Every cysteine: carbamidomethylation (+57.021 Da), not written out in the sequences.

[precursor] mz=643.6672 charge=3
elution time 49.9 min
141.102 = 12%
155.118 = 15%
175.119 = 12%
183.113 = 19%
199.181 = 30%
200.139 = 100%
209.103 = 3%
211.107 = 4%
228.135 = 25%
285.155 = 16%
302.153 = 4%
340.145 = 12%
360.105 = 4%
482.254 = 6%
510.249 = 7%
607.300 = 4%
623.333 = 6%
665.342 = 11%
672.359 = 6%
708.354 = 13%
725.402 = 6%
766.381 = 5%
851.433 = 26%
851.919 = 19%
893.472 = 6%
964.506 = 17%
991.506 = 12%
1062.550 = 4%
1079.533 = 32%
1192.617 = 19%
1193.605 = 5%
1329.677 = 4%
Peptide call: NIGIMAHIDAGKTTTTER (very high, 99%)
Chemical formula: C80H137N25O28S
Calculated monoisotopic mass: 1927.9786 Da
Precursor error: +0.6 ppm
Share of listed intensity explained: 69%
Measured neutral mass: 1927.980 Da
Residues the ladder does not order: N1-I2, M5-A6, G11-K12, T14-E17
Ion assignments:
* 200.139 = a2+
* 1079.533 = y10+
* 851.433 = y16++
* 228.135 = b2+
* 1192.617 = y11+
* 964.506 = y9+
* 285.155 = b3+
* 708.354 = y6+
* 175.119 = y1+
* 340.145 = int(MAH)
* 665.342 = y12++
* 510.249 = b10-NH3++
* 893.472 = y8+
* 766.381 = y14++
* 607.300 = y5+
* 1329.677 = y12+
* 302.153 = int(GIM)
* 211.107 = b2-NH3+
* 209.103 = int(AH)

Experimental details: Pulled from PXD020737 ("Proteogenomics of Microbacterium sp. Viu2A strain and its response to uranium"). The sample was taken from Microbacterium sp. Experimental condition: strain: Viu2A. The proteins underwent trypsin digestion. The experiment used Q Exactive HF as its mass spectrometer.